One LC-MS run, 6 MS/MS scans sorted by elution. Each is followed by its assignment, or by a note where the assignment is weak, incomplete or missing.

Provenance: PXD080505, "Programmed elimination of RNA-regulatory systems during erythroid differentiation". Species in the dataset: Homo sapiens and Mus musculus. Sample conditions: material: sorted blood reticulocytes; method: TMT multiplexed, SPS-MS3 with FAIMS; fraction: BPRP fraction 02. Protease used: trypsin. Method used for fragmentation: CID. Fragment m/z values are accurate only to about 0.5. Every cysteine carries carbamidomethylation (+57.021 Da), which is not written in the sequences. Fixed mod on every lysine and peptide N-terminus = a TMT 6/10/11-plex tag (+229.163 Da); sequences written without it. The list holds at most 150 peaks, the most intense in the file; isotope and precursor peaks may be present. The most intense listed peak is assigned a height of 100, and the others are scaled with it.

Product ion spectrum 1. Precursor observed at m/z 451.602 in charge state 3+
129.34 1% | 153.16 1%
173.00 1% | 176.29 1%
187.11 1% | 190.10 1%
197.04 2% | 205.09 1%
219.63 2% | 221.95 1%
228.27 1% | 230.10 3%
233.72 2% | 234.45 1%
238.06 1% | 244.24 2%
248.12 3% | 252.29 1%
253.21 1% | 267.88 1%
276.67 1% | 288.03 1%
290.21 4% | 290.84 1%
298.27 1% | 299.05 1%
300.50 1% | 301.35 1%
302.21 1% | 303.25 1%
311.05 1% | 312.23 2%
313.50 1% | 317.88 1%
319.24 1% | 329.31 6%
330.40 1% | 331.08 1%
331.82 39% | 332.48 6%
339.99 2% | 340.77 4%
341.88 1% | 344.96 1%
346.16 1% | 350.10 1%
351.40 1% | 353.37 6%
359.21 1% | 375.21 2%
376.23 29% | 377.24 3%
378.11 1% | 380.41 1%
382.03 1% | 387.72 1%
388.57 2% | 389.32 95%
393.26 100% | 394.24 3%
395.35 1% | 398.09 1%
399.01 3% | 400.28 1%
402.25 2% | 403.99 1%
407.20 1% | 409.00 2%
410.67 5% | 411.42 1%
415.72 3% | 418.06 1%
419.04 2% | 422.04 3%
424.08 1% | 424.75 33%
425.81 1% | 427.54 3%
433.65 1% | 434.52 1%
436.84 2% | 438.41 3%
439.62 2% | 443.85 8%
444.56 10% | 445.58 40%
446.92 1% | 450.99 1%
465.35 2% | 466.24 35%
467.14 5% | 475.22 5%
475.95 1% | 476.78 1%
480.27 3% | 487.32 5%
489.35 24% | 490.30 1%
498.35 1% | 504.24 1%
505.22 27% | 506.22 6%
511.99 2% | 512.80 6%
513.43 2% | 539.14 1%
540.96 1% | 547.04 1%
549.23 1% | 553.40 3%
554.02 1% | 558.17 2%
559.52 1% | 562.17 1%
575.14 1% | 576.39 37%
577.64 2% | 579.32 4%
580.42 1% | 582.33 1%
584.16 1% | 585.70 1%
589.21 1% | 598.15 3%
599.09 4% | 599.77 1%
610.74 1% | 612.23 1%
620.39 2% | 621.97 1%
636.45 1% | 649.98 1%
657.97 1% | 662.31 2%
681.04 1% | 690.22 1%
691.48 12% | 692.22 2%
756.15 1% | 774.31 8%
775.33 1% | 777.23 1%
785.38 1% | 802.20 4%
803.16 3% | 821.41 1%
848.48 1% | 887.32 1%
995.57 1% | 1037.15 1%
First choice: VHLT[Dehydrated]DAEK
Estimated confidence: 85%
Competing matches: none
Mods: dehydration on T4
Elemental formula: C55[13C]8H103N13[15N]2O17
Theoretical neutral mass: 1351.7865 Da
Bonds covered: 7 of 7
Neutral mass: 1351.784 Da
Peak identities: 376.23 y1 | 505.22 y2 | 576.39 y3 | 691.48 y4 | 774.31 y5 | 444.56 y6(2+) | 512.80 y7(2+) | 329.31 b1 | 466.24 b2 | 579.32 b3 | 290.21 b3(2+) | 331.82 b4(2+) | 389.32 b5(2+) | 424.75 b6(2+) | 489.35 b7(2+) | 487.32 y2-H2O | 445.58 p-H2O(3+) | 377.24 y1+i | 467.14 b2+i | 506.22 y2+i | 580.42 b3+i | 775.33 y5+i

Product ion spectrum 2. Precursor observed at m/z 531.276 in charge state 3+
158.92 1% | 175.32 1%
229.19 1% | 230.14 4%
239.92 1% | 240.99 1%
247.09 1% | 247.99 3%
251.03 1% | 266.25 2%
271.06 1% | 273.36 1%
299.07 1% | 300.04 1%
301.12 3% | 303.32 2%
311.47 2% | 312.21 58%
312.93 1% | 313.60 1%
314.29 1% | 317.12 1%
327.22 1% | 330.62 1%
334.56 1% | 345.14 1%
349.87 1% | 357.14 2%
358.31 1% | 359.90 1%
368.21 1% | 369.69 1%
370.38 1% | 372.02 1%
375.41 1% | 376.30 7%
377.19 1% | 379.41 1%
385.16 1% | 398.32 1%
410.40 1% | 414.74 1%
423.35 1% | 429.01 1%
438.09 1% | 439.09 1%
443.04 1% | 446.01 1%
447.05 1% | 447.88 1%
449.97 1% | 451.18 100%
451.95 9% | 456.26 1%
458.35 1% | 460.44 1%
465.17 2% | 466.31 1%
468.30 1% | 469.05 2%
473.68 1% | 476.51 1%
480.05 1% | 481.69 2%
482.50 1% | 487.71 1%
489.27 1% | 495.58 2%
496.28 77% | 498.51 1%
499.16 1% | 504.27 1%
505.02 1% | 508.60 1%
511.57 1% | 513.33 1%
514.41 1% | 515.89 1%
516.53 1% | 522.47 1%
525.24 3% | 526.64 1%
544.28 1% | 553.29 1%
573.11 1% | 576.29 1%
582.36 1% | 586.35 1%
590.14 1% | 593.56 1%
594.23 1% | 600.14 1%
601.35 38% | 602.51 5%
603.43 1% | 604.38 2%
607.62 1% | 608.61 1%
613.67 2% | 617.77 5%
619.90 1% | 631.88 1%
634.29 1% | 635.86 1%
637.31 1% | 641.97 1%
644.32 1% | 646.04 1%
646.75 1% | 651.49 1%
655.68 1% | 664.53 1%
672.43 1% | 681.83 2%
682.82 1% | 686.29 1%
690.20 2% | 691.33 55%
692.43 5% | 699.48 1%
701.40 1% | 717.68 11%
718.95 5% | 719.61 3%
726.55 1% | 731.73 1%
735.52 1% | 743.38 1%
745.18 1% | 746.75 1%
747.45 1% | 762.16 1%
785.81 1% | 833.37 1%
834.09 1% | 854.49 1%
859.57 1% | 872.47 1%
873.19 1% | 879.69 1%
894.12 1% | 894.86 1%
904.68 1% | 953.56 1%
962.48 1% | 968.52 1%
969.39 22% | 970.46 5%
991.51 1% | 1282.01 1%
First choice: AQFDYDPQK + a sodium ion in place of a proton (+21.982 Da) (site open)
Estimated confidence: 90%
Competing matches: none
Neutral mass: 1590.806 Da
Peak identities: 376.30 y1 | 601.35 y3 | 451.18 y5(2+) | 301.12 b1 | 691.33 b4 | 496.28 b6(2+) | 525.24 p-H2O(3+) | 377.19 y1+i | 602.51 y3+i | 692.43 b4+i

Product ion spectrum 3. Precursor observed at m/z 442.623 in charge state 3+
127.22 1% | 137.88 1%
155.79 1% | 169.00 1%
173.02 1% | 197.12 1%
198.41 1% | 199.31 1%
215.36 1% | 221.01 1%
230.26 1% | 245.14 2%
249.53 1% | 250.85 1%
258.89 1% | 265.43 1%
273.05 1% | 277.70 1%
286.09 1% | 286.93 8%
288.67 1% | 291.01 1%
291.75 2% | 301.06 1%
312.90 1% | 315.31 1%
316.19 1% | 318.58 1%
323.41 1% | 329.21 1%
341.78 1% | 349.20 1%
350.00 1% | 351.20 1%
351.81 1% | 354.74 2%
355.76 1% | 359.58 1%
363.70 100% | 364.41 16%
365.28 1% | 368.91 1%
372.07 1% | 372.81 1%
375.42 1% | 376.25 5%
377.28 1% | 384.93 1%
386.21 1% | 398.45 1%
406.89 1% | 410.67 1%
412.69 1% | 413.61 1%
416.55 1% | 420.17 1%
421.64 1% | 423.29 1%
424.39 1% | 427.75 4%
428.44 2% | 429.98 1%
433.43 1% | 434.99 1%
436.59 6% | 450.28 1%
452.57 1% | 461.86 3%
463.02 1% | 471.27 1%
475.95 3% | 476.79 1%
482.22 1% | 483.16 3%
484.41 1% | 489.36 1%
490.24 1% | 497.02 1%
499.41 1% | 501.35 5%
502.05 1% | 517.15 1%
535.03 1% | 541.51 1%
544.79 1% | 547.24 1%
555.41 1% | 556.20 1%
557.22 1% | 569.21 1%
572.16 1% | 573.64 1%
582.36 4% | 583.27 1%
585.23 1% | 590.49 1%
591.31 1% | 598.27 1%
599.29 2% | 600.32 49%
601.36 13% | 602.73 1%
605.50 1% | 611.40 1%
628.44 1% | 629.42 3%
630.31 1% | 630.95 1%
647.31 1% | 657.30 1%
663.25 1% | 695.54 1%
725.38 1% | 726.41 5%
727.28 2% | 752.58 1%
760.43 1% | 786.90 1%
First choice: VATVPGT[Dehydrated]LK
Estimated confidence: 90%
Competing matches: none
Mods: dehydration on T7
Elemental formula: C56[13C]8H110N12[15N]2O15
Theoretical neutral mass: 1324.8484 Da
Bonds covered: 5 of 8
Neutral mass: 1324.847 Da
Peak identities: 376.25 y1 | 286.93 y3(2+) | 629.42 y4 | 726.41 y5 | 363.70 y5(2+) | 501.35 b3 | 600.32 b4 | 475.95 b8(2+) | 354.74 y5-H2O(2+) | 582.36 b4-H2O | 291.75 b4-H2O(2+) | 436.59 p-H2O(3+) | 377.28 y1+i | 583.27 b4-H2O+i | 601.36 b4+i | 630.31 y4+i | 727.28 y5+i

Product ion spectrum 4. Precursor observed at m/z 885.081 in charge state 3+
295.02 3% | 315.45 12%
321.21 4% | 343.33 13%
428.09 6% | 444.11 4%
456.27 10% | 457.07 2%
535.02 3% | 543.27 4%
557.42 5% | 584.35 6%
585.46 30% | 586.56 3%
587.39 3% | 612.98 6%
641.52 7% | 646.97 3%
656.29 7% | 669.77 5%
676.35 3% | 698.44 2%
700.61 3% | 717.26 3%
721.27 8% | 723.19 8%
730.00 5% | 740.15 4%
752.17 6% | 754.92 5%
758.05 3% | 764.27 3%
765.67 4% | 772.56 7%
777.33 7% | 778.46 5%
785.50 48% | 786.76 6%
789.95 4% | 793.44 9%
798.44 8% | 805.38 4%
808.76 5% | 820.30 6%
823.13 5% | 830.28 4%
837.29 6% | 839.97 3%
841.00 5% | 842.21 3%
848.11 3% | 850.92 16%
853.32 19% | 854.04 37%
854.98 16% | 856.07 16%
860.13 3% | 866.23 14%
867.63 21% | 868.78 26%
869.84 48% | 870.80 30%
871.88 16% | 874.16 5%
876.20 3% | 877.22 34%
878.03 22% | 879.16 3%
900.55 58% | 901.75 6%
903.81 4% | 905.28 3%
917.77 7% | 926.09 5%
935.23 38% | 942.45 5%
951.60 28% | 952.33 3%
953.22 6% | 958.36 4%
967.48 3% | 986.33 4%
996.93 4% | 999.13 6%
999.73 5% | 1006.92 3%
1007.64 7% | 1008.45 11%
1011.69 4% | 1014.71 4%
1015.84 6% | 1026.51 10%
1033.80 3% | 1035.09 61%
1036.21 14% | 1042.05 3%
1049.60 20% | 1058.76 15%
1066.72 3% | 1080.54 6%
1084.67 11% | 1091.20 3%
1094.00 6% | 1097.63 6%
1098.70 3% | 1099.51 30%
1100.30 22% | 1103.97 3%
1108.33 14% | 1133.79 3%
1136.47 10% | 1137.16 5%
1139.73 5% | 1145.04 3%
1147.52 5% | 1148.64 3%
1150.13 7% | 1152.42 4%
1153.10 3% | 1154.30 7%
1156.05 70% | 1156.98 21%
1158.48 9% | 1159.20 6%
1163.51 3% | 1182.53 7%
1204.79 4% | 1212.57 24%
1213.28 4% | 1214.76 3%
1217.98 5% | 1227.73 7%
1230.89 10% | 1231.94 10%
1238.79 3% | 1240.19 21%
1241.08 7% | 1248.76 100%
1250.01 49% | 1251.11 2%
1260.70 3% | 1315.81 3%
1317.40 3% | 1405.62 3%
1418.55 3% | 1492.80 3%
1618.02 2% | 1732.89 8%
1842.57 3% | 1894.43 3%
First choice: not identified
Neutral mass: 2652.221 Da

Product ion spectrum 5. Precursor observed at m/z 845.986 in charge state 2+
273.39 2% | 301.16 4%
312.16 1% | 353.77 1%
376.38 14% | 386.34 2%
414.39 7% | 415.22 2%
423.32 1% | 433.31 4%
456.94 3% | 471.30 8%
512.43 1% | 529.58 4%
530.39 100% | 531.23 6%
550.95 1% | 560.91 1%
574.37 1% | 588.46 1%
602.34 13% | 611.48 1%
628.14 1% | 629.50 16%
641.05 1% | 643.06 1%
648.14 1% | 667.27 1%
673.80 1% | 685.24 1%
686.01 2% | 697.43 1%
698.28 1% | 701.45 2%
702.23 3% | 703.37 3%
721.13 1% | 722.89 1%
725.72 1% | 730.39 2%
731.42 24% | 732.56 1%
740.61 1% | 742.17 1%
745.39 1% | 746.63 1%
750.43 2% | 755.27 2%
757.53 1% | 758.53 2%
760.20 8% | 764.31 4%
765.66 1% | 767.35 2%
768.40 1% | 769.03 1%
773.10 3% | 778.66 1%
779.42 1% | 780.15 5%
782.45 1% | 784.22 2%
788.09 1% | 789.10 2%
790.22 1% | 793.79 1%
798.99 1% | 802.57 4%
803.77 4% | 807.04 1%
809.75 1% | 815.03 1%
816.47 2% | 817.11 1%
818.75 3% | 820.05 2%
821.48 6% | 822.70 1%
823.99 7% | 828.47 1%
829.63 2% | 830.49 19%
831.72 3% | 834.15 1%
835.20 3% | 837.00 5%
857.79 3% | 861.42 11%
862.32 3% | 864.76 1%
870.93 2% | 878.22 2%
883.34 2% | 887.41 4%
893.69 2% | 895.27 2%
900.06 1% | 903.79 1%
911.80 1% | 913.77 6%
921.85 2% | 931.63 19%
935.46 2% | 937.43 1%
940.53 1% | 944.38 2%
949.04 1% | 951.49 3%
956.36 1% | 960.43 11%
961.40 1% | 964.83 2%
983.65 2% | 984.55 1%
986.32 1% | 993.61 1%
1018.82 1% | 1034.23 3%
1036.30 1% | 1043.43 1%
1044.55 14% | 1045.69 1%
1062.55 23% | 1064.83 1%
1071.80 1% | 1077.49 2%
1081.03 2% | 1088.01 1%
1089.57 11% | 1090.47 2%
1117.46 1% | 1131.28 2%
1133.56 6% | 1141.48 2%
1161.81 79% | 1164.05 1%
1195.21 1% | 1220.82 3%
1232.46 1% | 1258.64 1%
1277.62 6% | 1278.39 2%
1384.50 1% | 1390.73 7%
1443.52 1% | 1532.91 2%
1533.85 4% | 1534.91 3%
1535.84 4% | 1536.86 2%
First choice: ALGMEVTMVPGK
Estimated confidence: 99%
Competing matches: none
Mods: only the fixed ones
Elemental formula: C69[13C]8H133N15[15N]2O20S2
Theoretical neutral mass: 1689.9563 Da
Bonds covered: 11 of 11
Neutral mass: 1689.957 Da
Peak identities: 376.38 y1 | 433.31 y2 | 530.39 y3 | 629.50 y4 | 760.20 y5 | 861.42 y6 | 960.43 y7 | 1089.57 y8 | 1220.82 y9 | 1277.62 y10 | 1390.73 y11 | 301.16 b1 | 414.39 b2 | 471.30 b3 | 602.34 b4 | 731.42 b5 | 830.49 b6 | 931.63 b7 | 1062.55 b8 | 1161.81 b9 | 1044.55 b8-H2O | 273.39 a1 | 703.37 a5 | 802.57 a6 | 837.00 p-H2O(2+) | 415.22 b2+i | 531.23 y3+i | 732.56 b5+i | 862.32 y6+i | 961.40 y7+i | 1045.69 b8-H2O+i | 1090.47 y8+i

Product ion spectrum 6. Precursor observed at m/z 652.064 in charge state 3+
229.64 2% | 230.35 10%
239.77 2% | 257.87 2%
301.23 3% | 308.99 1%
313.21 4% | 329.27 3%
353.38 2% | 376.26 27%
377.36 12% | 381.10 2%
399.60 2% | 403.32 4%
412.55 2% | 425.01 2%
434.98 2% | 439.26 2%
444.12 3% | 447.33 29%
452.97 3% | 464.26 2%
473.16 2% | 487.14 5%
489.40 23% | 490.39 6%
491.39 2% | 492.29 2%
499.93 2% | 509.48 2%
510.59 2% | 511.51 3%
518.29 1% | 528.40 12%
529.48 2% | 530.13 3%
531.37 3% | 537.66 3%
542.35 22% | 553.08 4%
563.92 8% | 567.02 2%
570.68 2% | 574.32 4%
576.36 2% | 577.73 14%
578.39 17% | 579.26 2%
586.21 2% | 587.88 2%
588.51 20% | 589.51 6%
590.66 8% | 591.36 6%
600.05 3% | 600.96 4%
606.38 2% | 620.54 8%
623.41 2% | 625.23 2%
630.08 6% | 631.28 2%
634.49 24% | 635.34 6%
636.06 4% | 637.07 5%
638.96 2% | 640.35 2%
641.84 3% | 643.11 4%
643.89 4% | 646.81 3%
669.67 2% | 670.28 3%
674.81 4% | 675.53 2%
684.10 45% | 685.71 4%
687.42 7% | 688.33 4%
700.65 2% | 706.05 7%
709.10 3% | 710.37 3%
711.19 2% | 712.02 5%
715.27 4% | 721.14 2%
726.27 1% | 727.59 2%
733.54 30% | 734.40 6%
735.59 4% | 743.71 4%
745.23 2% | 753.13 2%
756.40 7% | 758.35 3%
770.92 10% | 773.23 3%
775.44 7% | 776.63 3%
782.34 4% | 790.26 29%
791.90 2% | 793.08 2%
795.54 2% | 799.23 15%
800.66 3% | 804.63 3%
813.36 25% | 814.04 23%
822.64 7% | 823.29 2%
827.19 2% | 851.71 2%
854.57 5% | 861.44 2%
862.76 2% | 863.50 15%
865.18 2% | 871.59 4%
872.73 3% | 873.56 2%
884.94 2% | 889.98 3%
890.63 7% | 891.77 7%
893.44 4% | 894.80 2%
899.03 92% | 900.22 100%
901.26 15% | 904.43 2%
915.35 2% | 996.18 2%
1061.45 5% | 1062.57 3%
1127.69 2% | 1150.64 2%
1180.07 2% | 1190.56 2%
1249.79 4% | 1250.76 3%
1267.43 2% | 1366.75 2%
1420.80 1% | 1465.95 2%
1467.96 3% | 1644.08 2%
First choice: unknown
Neutral mass: 1953.170 Da